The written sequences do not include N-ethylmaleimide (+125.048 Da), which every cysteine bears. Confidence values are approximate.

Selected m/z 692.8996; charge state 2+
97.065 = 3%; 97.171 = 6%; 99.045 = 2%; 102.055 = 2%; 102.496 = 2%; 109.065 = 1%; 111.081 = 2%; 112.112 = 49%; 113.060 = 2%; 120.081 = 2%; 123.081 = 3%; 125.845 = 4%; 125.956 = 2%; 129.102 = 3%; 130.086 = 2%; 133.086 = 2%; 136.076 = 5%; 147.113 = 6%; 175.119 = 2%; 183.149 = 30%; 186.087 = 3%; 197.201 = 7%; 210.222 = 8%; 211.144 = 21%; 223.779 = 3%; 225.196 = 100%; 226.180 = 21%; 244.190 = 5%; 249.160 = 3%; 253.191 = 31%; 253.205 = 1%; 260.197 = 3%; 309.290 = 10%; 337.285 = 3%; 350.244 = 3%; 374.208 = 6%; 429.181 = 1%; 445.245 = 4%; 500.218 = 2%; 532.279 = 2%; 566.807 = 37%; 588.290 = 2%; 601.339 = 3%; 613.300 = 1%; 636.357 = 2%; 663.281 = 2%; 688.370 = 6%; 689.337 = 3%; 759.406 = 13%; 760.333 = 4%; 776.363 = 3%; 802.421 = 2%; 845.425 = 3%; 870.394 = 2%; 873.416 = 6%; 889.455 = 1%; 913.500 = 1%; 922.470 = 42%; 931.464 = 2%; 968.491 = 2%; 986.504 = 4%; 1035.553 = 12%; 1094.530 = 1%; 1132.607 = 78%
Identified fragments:
147.113: y_1+
260.197: y_2+
601.339: y_4+
688.370: y_5+
759.406: y_6+
922.470: y_7+
1035.553: y_8+
1132.607: y_9+
566.807: y_9++
253.191: b_2+
350.244: b_3+
129.102: y_1-H2O+
130.086: y_1-NH3+
112.112: a_1+
225.196: a_2+
183.149: internal-LP-CO
211.144: internal-LP
374.208: internal-PLY
429.181: internal-SCL
445.245: internal-PLYA
500.218: internal-ASCL
532.279: internal-PLYAS
760.333: internal-PLYASC
136.076: Y immonium
Leading candidate: [Delta:H(2)C(2)]-LLPLYASCLLK, toss-up
Precursor neutral mass: 1383.785 Da

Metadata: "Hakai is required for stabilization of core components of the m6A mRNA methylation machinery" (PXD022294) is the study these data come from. Source organism: Drosophila melanogaster. Sample conditions: strain: S2R+; material: cells; genotype: control knockdown (lacZ dsRNA). The protease here was trypsin. Measured on Q Exactive Plus (HCD).